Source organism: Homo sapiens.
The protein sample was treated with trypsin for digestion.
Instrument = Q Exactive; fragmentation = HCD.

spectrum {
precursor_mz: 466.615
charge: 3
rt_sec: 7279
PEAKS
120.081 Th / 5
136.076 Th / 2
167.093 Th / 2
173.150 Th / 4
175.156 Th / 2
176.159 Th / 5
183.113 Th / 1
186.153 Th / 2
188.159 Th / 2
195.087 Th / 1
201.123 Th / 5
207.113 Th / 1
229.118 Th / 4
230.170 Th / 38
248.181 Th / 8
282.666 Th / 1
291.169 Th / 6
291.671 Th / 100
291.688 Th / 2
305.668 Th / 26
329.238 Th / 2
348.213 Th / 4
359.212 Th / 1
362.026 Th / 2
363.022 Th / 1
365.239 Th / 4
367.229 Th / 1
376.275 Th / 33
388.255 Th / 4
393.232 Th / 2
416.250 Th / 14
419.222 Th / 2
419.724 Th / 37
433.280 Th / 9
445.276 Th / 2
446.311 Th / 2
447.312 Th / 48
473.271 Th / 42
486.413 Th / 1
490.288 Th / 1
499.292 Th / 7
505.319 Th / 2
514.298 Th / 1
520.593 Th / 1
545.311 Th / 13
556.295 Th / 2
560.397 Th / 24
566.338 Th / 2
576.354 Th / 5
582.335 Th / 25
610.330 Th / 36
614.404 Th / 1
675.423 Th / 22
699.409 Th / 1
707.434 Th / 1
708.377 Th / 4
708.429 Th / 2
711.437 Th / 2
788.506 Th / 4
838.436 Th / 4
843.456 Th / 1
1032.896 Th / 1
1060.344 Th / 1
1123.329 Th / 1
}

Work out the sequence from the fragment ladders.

Converting the precursor at m/z 466.615 (3+) to neutral mass gives 1396.823 Da.

y ions, from the C-terminus, starting at water plus a proton (19.018):
y1 376.275: +357.257 = K(+229.16)
y2 447.312: +71.037 = A
y3 560.397: +113.085 = L/I
y4 675.423: +115.026 = D
y5 788.506: +113.083 = L/I
Taking the last y ion from MH+ leaves 609.32 = a gap, not read here

In the b series, reading runs from the N-terminus and begins at a proton (1.007):
b1 416.250: +415.243 = W with the terminal +229.16
b2 473.271: +57.021 = G
b3 610.330: +137.059 = H
b5 838.436: +228.106 = maybe D + L/I, or E + V, or M + P; order not shown
What remains between the final b ion and the whole peptide (MH+, less water)? 541.38 = a gap, not read here

Answer: the peptide is [TMT6plex]-WGHLDLAK[TMT6plex], with calculated mass 1396.823 Da. Caveat: nothing in these steps tells L from I.

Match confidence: high, 99%
Peak identities:
y2: 447.312
b2: 473.271
whole tag: 230.170
b5++: 419.724
b3: 610.330
y1: 376.275
b3++: 305.668
a3: 582.335
y3: 560.397
y4: 675.423
b1: 416.250
int. LD-CO: 201.123
a1: 388.255
int. LD: 229.118
b5: 838.436
y5: 788.506
a2: 445.276
int. GH-CO: 167.093
int. GH: 195.087